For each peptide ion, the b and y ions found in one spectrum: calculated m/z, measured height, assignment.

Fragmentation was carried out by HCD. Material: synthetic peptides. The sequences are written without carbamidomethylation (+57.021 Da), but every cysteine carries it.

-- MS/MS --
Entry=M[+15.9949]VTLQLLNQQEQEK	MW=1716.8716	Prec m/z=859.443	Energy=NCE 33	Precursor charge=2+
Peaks
247.111  1000 = b2+
1016.501  694 = y8+
1129.585  636 = y9+
903.417  587 = y7+
348.159  568 = b3+
1257.643  316 = y10+
533.257  282 = y4+
1471.775  235 = y12+
147.113  214 = y1+
789.374  202 = y6+
661.315  189 = y5+
404.214  130 = y3+
1370.727  129 = y11+
589.301  117 = b5+
276.155  81 = y2+
461.243  81 = b4+
702.385  68 = b6+

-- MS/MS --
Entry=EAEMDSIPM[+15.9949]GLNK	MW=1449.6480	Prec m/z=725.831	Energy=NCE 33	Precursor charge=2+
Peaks
675.349  1000 = y6+
201.087  213 = b2+
330.130  188 = b3+
990.492  166 = y9+
147.113  130 = y1+
431.261  108 = y4+
875.466  89 = y8+
261.156  87 = y2+
1121.533  63 = y10+
578.297  43 = y5+
788.433  41 = y7+
374.240  25 = y3+

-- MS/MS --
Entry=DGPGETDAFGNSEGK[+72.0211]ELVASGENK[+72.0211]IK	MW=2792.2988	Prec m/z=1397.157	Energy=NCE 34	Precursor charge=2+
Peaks
918.489  1000 = y8+
847.452  688 = y7+
760.420  384 = y6+
1017.557  353 = y9+
574.356  294 = y4+
1130.642  265 = y10+
1516.822  226 = y13+
456.173  219 = b5+
460.313  211 = y3+
557.220  162 = b6+
1259.684  152 = y11+
890.353  131 = b9+
270.108  125 = b3+
1732.896  117 = y15+
147.113  87 = y1+
1903.961  81 = y17+
703.398  79 = y5+
260.197  75 = y2+
743.284  71 = b8+

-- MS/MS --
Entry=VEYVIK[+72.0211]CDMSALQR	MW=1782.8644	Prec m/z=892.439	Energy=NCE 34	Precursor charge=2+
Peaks
175.119  1000 = y1+
229.118  356 = b2+
392.182  333 = b3+
705.371  193 = y6+
574.331  117 = y5+
820.398  104 = y7+
491.250  81 = b4+

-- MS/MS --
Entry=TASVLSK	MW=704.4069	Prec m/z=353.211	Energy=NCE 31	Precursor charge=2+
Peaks
533.329  1000 = y5+
173.092  833 = b2+
234.145  480 = y2+
147.113  451 = y1+
347.229  343 = y3+
604.366  285 = y6+
446.297  132 = y4+
260.124  45 = b3+
559.309  11 = b6+

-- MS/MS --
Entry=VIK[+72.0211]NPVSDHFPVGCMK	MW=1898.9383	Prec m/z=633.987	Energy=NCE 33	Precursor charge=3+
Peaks
213.160  1000 = b2+
147.113  893 = y1+
413.276  870 = b3+
278.153  478 = y2+
811.903  368 = b14++
495.205  247 = y4+
527.319  233 = b4+
1177.513  179 = y10+

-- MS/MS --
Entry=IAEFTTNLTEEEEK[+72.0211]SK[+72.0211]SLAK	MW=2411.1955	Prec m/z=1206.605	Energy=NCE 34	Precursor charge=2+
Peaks
185.128  1000 = b2+
705.414  879 = y6+
314.171  877 = b3+
1522.748  698 = y12+
418.266  688 = y4+
618.382  445 = y5+
1034.573  438 = y8+
1421.701  398 = y11+
1163.615  379 = y9+
218.150  368 = y2+
1292.658  368 = y10+
905.530  341 = y7+
777.378  248 = b7+
331.234  211 = y3+
147.113  191 = y1+
1635.832  186 = y13+
1850.923  178 = y15+
461.239  154 = b4+
890.462  146 = b8+
1749.875  108 = y14+
1951.971  88 = y16+

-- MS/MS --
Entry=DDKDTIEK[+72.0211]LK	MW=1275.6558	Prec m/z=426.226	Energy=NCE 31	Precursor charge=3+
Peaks
589.356  1000 = y4+
575.231  650 = b5+
460.313  364 = y3+
147.113  252 = y1+
260.197  248 = y2+
474.183  138 = b4+
702.440  67 = y5+
359.156  58 = b3+
688.315  53 = b6+
231.061  50 = b2+
523.808  26 = y8++
918.514  16 = y7+
581.322  12 = y9++
803.487  9 = y6+
230.660  7 = y3++
295.181  6 = y4++
402.247  5 = y6++
344.661  1 = b6++
237.595  1 = b4++

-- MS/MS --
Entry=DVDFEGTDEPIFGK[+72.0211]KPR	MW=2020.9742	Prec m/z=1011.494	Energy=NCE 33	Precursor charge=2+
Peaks
1014.609  1000 = y8+
330.130  704 = b3+
1416.748  467 = y12+
1143.652  361 = y9+
804.473  321 = y6+
272.172  303 = y2+
657.404  297 = y5+
215.103  292 = b2+
1258.679  274 = y10+
1545.791  175 = y13+
400.267  152 = y3+
1359.727  130 = y11+
477.198  94 = b4+
708.878  87 = y12++
175.119  85 = y1+
606.241  70 = b5+
846.933  69 = y14++
917.557  65 = y7+
507.808  57 = y8++
600.383  54 = y4+
904.447  35 = y15++
773.399  29 = y13++
764.310  29 = b7+
1807.886  26 = y15+
1692.859  24 = y14+
680.367  21 = y11++
1008.379  20 = b9+
879.337  17 = b8+
663.262  16 = b6+
572.330  16 = y9++

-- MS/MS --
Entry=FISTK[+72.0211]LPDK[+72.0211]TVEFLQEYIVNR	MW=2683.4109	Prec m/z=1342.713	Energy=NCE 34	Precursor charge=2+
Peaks
1922.986  1000 = y15+
261.160  444 = b2+
1181.631  428 = y9+
664.378  357 = y5+
175.119  311 = y1+
1510.790  285 = y12+
921.479  258 = y7+
1034.563  250 = y8+
793.420  232 = y6+
388.230  202 = y3+
1310.674  201 = y10+
348.192  186 = b3+

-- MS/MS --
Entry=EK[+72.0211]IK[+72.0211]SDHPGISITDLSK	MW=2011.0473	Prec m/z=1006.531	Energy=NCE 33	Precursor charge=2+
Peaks
1030.578  1000 = y10+
330.166  757 = b2+
234.145  503 = y2+
347.229  388 = y3+
1369.696  357 = y13+
982.484  319 = b7+
1569.812  303 = y14+
1665.833  298 = b14+
443.250  293 = b3+
563.304  273 = y5+
1167.637  249 = y11+
1336.674  244 = b11+
763.420  219 = y7+
147.113  211 = y1+
785.410  192 = y14++
841.952  165 = y15++
462.256  161 = y4+
933.525  153 = y9+
1136.558  137 = b9+
1249.642  128 = b10+
1449.758  119 = b12+
1282.664  116 = y12+
1682.896  112 = y15+
643.366  106 = b4+
1778.917  94 = b15+
845.425  70 = b6+
676.388  66 = y6+
685.352  56 = y13++
942.010  49 = y16++
833.420  38 = b14++
876.504  37 = y8+
668.841  36 = b11++

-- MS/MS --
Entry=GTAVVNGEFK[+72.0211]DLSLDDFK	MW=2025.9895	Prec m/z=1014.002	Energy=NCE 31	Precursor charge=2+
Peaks
329.182  1000 = b4+
230.114  712 = b3+
724.351  459 = y6+
1485.711  381 = y12+
1599.754  345 = y13+
952.462  329 = y8+
1299.647  316 = y10+
294.181  292 = y2+
837.435  281 = y7+
524.235  274 = y4+
1152.578  273 = y9+
428.250  239 = b5+
637.319  230 = y5+
1698.822  197 = y14+
409.208  174 = y3+
147.113  138 = y1+
1428.689  71 = y11+
542.293  64 = b6+
159.076  55 = b2+
728.357  35 = b8+
800.380  27 = y13++
599.315  24 = b7+
875.426  22 = b9+
743.359  17 = y12++
849.915  16 = y14++
1075.542  12 = b10+
899.449  12 = y15++
1190.569  12 = b11+
650.327  11 = y10++
1303.653  10 = b12+
1390.685  8 = b13+
1797.891  7 = y15+
576.793  7 = y9++
1503.769  6 = b14+
985.491  3 = y17++
940.949  3 = b17++
1868.928  2 = y16+
809.902  2 = b15++
1733.823  1 = b16+
652.330  1 = b12++

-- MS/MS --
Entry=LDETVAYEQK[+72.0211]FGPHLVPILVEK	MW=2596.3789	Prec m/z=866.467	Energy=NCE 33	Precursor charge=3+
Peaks
698.445  1000 = y6+
229.118  810 = b2+
1020.562  771 = y17++
985.043  511 = y16++
1201.730  473 = y11+
375.224  413 = y3+
276.155  384 = y2+
903.512  355 = y15++
1348.799  355 = y12+
358.161  297 = b3+
459.209  269 = b4+
488.308  259 = y4+
147.113  245 = y1+
1144.709  240 = y10+
797.513  228 = y7+
774.961  192 = y13++
1070.096  189 = y18++
838.990  183 = y14++
674.903  137 = y12++
1548.915  117 = y13+
910.597  105 = y8+
1120.620  81 = y19++
1047.656  61 = y9+
524.332  51 = y9++
601.369  50 = y11++
558.277  48 = b5+
629.314  36 = b6+
1185.141  33 = y20++
1806.016  26 = y15+
1676.973  25 = y14+
1242.655  24 = y21++